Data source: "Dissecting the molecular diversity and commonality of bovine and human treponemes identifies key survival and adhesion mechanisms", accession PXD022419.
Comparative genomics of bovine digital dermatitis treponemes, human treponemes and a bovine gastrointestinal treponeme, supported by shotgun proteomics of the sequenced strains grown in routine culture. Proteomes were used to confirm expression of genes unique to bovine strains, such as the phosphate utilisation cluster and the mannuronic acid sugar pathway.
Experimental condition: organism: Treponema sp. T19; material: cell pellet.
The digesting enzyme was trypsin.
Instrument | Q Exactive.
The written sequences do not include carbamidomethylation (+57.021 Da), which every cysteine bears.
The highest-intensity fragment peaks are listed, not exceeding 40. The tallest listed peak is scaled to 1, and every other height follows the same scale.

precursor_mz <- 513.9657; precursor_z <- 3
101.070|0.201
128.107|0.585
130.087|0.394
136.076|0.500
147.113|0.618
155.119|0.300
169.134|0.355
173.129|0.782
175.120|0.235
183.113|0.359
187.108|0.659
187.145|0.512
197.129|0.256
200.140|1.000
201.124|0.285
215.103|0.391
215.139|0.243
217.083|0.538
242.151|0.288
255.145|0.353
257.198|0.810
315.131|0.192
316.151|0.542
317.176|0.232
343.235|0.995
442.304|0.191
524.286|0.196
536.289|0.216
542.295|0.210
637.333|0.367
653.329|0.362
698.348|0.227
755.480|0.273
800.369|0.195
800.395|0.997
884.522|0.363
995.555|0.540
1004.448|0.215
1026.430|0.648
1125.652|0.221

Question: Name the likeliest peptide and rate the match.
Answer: VTDVLQEGQKVPVK (confidence 0.99)

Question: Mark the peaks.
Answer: 147.11 -> y(1) +K | 343.24 -> y(3) +PV | 442.30 -> y(4) +V | 755.48 -> y(7) +GQK | 884.52 -> y(8) +E | 201.12 -> b(2) +VT | 316.15 -> b(3) +D | 130.09 -> y(1)-NH3 | 995.56 -> y(9)-NH3 | 183.11 -> b(2)-H2O | 173.13 -> a(2) | 315.13 -> int. QEG | 101.07 -> imm Q

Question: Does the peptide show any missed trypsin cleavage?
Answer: The number of missed sites is 1: after K10.